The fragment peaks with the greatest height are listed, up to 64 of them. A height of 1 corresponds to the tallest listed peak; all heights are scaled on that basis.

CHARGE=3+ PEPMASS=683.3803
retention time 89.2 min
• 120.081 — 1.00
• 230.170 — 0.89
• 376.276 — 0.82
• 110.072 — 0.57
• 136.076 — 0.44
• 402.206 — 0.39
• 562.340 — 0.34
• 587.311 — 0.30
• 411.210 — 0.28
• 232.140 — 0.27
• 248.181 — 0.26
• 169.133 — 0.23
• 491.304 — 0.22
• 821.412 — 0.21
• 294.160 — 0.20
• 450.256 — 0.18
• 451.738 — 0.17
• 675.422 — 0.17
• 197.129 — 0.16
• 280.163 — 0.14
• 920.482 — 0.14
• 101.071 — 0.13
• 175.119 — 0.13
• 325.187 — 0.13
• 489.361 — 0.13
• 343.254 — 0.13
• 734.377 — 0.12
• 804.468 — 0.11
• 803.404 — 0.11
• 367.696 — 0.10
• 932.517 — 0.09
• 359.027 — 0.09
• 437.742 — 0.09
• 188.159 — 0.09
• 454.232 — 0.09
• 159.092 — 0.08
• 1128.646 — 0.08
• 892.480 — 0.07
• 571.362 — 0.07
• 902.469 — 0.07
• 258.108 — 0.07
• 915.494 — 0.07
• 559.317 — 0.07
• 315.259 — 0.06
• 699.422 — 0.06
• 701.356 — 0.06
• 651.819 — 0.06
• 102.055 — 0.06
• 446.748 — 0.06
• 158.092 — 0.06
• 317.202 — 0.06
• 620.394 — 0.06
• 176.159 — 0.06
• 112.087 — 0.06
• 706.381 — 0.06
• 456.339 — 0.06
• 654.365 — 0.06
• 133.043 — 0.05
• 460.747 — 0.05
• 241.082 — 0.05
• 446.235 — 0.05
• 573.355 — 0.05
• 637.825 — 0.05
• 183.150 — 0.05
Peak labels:
  376.276 y1
  491.304 y2
  562.340 y3
  675.422 y4
  804.468 y5
  932.517 y6
  1128.646 y8
  450.256 b2
  587.311 b3
  294.160 b3^2
  734.377 b4
  367.696 b4^2
  821.412 b5
  411.210 b5^2
  920.482 b6
  460.747 b6^2
  915.494 y6-NH3
  803.404 b5-H2O
  402.206 b5-H2O^2
  902.469 b6-H2O
  451.738 b6-H2O^2
  559.317 a3
  169.133 int(VP-CO)
  197.129 int(VP)
  258.108 int(QE)
  325.187 int(PVQ)
  454.232 int(PVQE)
  101.071 Imm-Q
  102.055 Imm-E
  110.072 Imm-H
  120.081 Imm-F
  136.076 Imm-Y
  230.170 tag ion
Best candidate: [+229.1629]-GYHFSVPVQELADK[+229.1629]
Match confidence: 99%
PTMs: a TMT 6/10/11-plex tag on the N-terminus and a TMT 6/10/11-plex tag on K14
Elemental formula: C89[13C]8H148N20[15N]2O26
Monoisotopic mass: 2047.1144 Da
Precursor error: +2.3 ppm
Matched intensity: 75%
Bonds covered: 11 of 13
Observed mass: 2047.119 Da

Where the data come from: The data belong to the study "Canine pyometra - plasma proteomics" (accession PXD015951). Sample organism: Canis lupus familiaris. Experimental condition: material: blood plasma. enzyme=trypsin. Instrument = Q Exactive Plus.